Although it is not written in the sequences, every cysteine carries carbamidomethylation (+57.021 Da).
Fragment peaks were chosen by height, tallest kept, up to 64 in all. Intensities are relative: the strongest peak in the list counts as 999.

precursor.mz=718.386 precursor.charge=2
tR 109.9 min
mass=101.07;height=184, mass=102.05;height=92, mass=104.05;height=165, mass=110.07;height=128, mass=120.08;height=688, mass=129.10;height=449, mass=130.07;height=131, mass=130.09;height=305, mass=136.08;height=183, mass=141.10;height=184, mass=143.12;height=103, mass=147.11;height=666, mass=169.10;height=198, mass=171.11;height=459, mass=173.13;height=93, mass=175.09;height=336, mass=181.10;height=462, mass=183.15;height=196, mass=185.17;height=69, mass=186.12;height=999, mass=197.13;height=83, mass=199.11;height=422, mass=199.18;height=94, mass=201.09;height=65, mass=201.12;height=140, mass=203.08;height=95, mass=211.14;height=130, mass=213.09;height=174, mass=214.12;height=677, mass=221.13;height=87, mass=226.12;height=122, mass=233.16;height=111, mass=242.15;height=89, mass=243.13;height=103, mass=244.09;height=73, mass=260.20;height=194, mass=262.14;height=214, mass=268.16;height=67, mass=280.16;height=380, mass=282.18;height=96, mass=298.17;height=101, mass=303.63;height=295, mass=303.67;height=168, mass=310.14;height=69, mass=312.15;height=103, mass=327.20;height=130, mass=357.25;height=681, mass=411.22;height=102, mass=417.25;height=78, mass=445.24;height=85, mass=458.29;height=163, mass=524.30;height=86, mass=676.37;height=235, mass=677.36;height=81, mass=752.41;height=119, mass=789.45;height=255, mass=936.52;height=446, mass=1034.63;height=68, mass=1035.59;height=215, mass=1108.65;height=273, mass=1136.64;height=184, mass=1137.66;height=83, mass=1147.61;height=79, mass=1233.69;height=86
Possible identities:
#1 MAPTVFLSMTPLK (confidence 99%)
Chemical formula: C66H110N14O17S2; Monoisotopic mass: 1434.7615 Da; Matched intensity: 42%; Cleavages seen: 10 of 12; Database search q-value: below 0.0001; Observed mass: 1434.757 Da
Assignments: 104.05: imm. M; 120.08: imm. F; 129.10: y1-H2O; 130.09: y1-NH3; 147.11: y1; 175.09: a2; 203.08: b2; 260.20: y2; 280.16: int(PTV-H2O); 298.17: int(PTV); 357.25: y3; 445.24: int(PTVF); 458.29: y4; 676.37: y6; 789.45: y7; 936.52: y8; 1035.59: y9; 1136.64: y10; 1233.69: y11

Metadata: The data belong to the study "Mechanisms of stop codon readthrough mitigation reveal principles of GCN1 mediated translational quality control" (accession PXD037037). The study's record names Caenorhabditis elegans and Homo sapiens. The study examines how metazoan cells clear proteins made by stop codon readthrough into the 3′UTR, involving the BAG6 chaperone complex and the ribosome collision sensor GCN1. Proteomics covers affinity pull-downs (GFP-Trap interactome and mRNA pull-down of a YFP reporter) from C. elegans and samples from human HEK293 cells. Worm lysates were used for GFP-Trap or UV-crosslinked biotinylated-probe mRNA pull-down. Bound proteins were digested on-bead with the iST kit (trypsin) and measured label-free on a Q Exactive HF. Proteolytic enzyme: trypsin. How were the spectra acquired? On Q Exactive HF, using HCD.